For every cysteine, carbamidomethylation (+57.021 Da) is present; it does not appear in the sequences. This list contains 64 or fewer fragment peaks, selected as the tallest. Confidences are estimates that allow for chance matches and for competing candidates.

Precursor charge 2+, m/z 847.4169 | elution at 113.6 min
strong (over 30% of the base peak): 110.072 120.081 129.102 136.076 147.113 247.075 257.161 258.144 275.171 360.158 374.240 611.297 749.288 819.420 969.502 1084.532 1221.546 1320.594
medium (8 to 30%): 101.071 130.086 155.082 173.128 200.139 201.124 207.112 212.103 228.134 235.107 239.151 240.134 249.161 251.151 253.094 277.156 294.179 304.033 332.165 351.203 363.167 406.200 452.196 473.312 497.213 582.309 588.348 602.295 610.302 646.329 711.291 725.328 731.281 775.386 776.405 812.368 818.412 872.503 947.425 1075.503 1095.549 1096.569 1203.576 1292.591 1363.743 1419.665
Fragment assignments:
147.113  y1
275.171  y2
374.240  y3
473.312  y4
969.502  y8
1084.532  y9
611.297  y10 2+
247.075  b2
360.158  b3
610.302  b5
725.328  b6
812.368  b7
1320.594  b11
1419.665  b12
129.102  y1-H2O
130.086  y1-NH3
257.161  y2-H2O
258.144  y2-NH3
1203.576  y10-H2O
602.295  y10-H2O 2+
332.165  a3
582.309  a5
1292.591  a11
200.139  int(VQ-CO)
207.112  int(SF-CO)
228.134  int(VQ)
235.107  int(SF)
251.151  int(IH)
253.094  int(HN(+0.98))
101.071  imm. Q
110.072  imm. H
120.081  imm. F
Call: MDIIHN(+0.98)SFFDVVQK (prob. 99%)
Modified residues: deamidation on N6
Molecular formula: C77H116N18O23S
Precursor error: +0.7 ppm
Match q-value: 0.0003
Taxon: Helicobacter cinaedi
Observed mass: 1692.819 Da
Residues the ladder does not order: M1-D2, F8-D10

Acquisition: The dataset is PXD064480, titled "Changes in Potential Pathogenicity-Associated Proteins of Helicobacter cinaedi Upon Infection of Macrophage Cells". The sample derives from Helicobacter cinaedi CCUG 18818 = ATCC BAA-847. Experimental condition: strain: ATCC BAA-847. Protease used: trypsin. MS instrument: Q Exactive HF.